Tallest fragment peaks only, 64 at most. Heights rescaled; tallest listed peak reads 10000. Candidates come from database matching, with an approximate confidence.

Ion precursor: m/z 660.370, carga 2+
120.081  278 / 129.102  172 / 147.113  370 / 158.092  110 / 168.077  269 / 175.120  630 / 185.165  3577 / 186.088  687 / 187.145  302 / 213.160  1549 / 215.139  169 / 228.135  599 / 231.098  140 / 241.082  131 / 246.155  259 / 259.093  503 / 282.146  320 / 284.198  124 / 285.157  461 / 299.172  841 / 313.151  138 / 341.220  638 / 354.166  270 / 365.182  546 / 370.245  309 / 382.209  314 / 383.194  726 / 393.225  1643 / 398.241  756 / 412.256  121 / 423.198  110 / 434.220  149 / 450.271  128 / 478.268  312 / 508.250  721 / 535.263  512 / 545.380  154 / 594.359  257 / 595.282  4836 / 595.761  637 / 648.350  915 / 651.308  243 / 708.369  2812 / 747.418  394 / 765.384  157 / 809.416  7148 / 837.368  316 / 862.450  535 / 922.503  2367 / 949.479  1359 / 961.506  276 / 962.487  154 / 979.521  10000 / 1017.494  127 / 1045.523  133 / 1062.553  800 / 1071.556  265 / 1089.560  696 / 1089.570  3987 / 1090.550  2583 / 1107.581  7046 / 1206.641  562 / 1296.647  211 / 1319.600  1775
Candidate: IVQGLTISDFAR (99%)
Molecular formula: C59H98N16O18; Monoisotopic mass: 1318.7245 Da; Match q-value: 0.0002; Species: Trichoplusia ni; Measured neutral mass: 1318.725 Da
Fragment matches:
mz,ion
120.08,immonium F
158.09,y1-NH3
175.12,y1
185.17,a2
186.09,internal-QG
187.15,internal-LT-CO
213.16,b2
215.14,internal-LT
228.14,internal-VQ
246.16,y2
285.16,internal-VQG
299.17,internal-QGL
341.22,b3
370.25,a4
393.23,y3
398.24,b4
508.25,y4
594.36,b6-H2O
595.28,y5
708.37,y6
809.42,y7
922.50,y8
961.51,y9-H2O
962.49,y9-NH3
979.52,y9
1089.57,y10-H2O
1090.55,y10-NH3
1107.58,y10
1206.64,y11

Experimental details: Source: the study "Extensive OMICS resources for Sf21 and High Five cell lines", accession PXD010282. Species in the dataset: Spodoptera frugiperda and Trichoplusia ni. Sample details: strain: High Five; material: cells; extract: tryptic peptides, high pH reversed-phase prefractionated; method: MaxQuant Andromeda peak list, HCD FTMS. Cleaved with trypsin. Multiply charged fragments may be listed at their singly charged m/z, since the data were charge-deconvoluted.